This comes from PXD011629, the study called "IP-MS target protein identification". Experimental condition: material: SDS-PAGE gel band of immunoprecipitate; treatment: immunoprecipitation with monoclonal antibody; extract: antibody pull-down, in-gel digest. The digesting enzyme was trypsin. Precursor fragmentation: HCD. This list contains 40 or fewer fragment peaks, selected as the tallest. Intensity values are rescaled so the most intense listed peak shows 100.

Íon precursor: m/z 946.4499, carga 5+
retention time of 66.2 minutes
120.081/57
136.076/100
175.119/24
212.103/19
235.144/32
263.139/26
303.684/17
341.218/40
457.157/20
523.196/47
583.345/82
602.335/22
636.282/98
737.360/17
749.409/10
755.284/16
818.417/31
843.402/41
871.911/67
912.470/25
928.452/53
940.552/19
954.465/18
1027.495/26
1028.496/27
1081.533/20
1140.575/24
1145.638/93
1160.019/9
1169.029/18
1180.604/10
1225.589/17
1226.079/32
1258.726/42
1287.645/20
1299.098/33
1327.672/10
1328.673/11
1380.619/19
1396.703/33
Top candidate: VYYSPGPKDEDEDYIVDHTIIM[+15.9949]YLIGPDGEFLDYFGQNKR
Chance of being right: 0.90
Other candidates: nothing close
Formula: C216H311N49O69S
Precursor mass error: +1.6 ppm
Intensity explained: 49%
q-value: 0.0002
Source protein: Protein SCO1 homolog, mitochondrial (SCO1, O75880)
Residues: 243-282
Residues the ladder does not order: V1-Y2, Y3-I20, Y23-L24, P27-D28, G29-E30, G36-K39
Labelled peaks:
- F immonium, 120.08
- Y immonium, 136.08
- y1+, 175.12
- a2+, 235.14
- b2+, 263.14
- y5+, 602.34
- y12++, 737.36
- y6+, 749.41
- y14++, 843.40
- y15++, 871.91
- y7+, 912.47
- y16++, 928.45
- y8+, 1027.50
- y8+ M+1, 1028.50
- y9+, 1140.58
- b20-H2O++, 1160.02
- b20++, 1169.03
- b21++, 1225.59
- y10+, 1287.65
- b22++, 1299.10
Likely interfering peptide: LFGFKEDPFVFIPEDDPLFPPIEK, charge 3, m/z 946.15; its peaks: y5+ 583.35, y8+ 940.55, b9+ 1081.53, b10+ 1180.60, b11+ 1327.67, y12+ 1396.70